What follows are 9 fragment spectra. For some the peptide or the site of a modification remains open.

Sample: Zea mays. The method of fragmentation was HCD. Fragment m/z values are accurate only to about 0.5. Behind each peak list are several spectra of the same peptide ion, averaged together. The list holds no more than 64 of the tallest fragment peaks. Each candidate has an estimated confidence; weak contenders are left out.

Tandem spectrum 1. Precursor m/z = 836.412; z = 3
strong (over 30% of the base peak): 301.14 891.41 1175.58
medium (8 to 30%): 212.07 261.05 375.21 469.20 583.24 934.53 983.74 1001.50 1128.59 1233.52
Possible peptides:
1. DGETFSNISPNAVNAVTWGVFPGK, probability 60%
Labelled peaks: y3 at 301.14; y8 at 891.41; y11 at 1175.58; b12 at 1233.52; b9-NH3 at 934.53; a4 at 375.21

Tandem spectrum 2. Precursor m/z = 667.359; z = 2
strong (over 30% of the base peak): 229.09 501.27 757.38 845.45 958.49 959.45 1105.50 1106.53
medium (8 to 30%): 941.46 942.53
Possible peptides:
1. DLFNSQQILGAK, probability 90%
Explained intensity: 93%; Order not shown by the fragments: D1-L2, N4-S5, I8-K12
Labelled peaks: y5 at 501.27; y7 at 757.38; y9 at 958.49; y10 at 1105.50; b2 at 229.09; y9-NH3 at 941.46; y9-NH3 13C at 942.53; y9 13C at 959.45; y10 13C at 1106.53

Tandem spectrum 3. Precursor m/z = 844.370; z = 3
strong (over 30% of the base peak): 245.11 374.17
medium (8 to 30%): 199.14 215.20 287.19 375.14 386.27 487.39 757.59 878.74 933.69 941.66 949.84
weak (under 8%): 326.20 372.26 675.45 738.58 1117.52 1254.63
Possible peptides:
1. DEELTANYLLDHGHEFDEQQQ, probability 90%
Explained intensity: 67%; Order not shown by the fragments: D1-E2, T5-D11, G13-Q21
Labelled peaks: y9 at 1117.52; y10 at 1254.63; b2 at 245.11; b3 at 374.17; b4 at 487.39; y3-NH3 at 386.27; b3 13C at 375.14

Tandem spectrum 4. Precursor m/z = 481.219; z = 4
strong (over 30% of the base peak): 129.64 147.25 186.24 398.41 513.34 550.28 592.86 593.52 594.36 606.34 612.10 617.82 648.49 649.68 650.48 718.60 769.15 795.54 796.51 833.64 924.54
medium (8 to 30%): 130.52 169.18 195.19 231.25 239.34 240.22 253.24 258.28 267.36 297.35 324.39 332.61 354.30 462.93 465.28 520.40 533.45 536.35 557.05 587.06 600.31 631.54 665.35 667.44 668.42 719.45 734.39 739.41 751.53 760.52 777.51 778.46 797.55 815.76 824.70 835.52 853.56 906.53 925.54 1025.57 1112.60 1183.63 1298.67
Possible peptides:
1. AGQETHDASTEFDRTEK, probability 99%
Explained intensity: 51%; Order not shown by the fragments: G2-Q3, R14-E16
Labelled peaks: y1 at 147.25; y4 at 533.45; y4++ at 267.36; y5 at 648.49; y6 at 795.54; y6++ at 398.41; y7 at 924.54; y7++ at 462.93; y8 at 1025.57; y9 at 1112.60; y9++ at 557.05; y10 at 1183.63; y11 at 1298.67; y11++ at 649.68; y12++ at 718.60; y13++ at 769.15; y14++ at 833.64; y16+++ at 617.82; b7 at 739.41; y2-H2O at 258.28; y6-H2O at 777.51; y6-NH3 at 778.46; y7-H2O at 906.53; b6-H2O at 606.34; y8++ or y13+++ at 513.34; y6 13C at 796.51; y7 13C at 925.54

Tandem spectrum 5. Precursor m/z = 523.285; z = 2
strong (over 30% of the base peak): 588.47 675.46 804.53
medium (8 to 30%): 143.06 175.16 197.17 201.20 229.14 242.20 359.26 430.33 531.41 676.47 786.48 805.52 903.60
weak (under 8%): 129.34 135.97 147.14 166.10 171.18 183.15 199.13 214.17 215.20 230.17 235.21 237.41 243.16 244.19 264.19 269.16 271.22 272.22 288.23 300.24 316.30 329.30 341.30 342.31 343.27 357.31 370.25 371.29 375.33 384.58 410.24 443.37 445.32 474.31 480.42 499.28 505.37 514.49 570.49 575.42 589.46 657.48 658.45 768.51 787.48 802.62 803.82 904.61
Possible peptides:
1. AAVESGTAAIR, probability 99%
Explained intensity: 69%; Order not shown by the fragments: none
Labelled peaks: y1 at 175.16; y2 at 288.23; y3 at 359.26; y4 at 430.33; y5 at 531.41; y6 at 588.47; y7 at 675.46; y8 at 804.53; y9 at 903.60; b2 at 143.06; b3 at 242.20; y2-NH3 at 271.22; y3-H2O at 341.30; y7-H2O at 657.48; y8-H2O at 786.48; a3 at 214.17; a4 at 343.27; y6 13C at 589.46; y7 13C at 676.47; y8 13C at 805.52; y9 13C at 904.61

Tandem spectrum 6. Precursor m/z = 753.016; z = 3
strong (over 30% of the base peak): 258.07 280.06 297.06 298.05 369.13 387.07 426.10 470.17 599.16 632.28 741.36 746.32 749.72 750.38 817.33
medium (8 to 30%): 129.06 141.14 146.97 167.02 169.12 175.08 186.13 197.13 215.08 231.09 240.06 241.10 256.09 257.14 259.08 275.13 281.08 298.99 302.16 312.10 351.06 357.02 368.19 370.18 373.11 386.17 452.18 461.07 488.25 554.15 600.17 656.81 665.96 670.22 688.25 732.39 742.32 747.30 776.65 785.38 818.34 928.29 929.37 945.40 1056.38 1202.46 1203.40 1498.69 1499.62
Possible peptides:
1. (+42.01)-ATTATEAAPAQEQQANGNGEQK, probability 99%
Explained intensity: 62%; Order not shown by the fragments: A1-T2, T3-A4, E6-A7, P9-A10, E12-Q13, G17-N18, G19-E20
Labelled peaks: y1 at 146.97; y2 at 275.13; y4 at 461.07; y4++ at 231.09; y6 at 632.28; y7 at 746.32; y8 at 817.33; y9 at 945.40; y11 at 1202.46; y12++ at 665.96; y14 at 1498.69; y14++ at 749.72; y15++ at 785.38; b2 at 215.08; b4 at 387.07; b5 at 488.25; b7 at 688.25; y1-H2O at 129.06; y2-H2O at 257.14; y2-NH3 at 258.07; y3-H2O at 386.17; y9-NH3 at 928.29; b2-H2O at 197.13; b3-H2O at 298.05; b4-H2O at 369.13; b5-H2O at 470.17; b6-H2O at 599.16; b7-H2O at 670.22; b13++ or y12-H2O++ at 656.81; y10-NH3 or b21++ at 1056.38; b4-H2O 13C at 370.18; b6-H2O 13C at 600.17; y7 13C at 747.30; y8 13C at 818.34; y9-NH3 13C at 929.37; y11 13C at 1203.40; y14 13C at 1499.62

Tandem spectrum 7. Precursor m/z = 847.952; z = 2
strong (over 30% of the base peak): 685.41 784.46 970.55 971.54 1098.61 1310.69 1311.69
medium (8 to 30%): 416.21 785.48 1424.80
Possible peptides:
1. AQANPDQWVAVVQLR, probability 99%
Explained intensity: 100%; Order not shown by the fragments: A1-A3, P5-D6, A10-V12, Q13-R15
Labelled peaks: y3 at 416.21; y6 at 685.41; y7 at 784.46; y8 at 970.55; y9 at 1098.61; y11 at 1310.69; y12 at 1424.80; y7 13C at 785.48; y8 13C at 971.54; y11 13C at 1311.69

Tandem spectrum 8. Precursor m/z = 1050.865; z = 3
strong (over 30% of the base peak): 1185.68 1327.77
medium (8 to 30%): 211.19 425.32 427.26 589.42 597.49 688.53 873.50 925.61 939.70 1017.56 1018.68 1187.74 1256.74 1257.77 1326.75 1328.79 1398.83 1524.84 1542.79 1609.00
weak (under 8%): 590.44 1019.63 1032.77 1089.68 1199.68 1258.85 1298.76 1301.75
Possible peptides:
1. EREITEN(+0.98)GSPIVDTPIAAAPAEEAVTNLNK, probability 90%
Explained intensity: 77%; Order not shown by the fragments: E1-N7, G8-V12, D13-T14, P15-I16, P20-A24, T26-K30
Labelled peaks: y5 at 589.42; y6 at 688.53; y11 at 1185.68; y12 at 1256.74; y13 at 1327.77; y14 at 1398.83; y16 at 1609.00; b7 at 873.50; b12 at 1326.75; b14 at 1542.79; b14-H2O at 1524.84; b23-H2O++ at 1187.74; a11 at 1199.68; a12 at 1298.76; y9 or b9 at 1017.56; y5 13C at 590.44; y12 13C at 1257.77; y13 13C at 1328.79

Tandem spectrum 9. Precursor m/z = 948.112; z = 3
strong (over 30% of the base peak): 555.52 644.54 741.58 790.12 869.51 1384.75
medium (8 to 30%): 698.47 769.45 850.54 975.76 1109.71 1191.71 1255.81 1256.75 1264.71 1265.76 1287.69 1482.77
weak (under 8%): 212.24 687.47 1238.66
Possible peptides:
1. ATGEHTTAVPMPAPPPPPAAASASEEDDK, probability 60%
Labelled peaks: y13 at 1287.69; y13++ at 644.54; y14 at 1384.75; y15++ at 741.58; y16++ at 790.12; b7 at 698.47; b8 at 769.45; b13 at 1264.71; b3-H2O at 212.24; b9-H2O at 850.54; b13 13C at 1265.76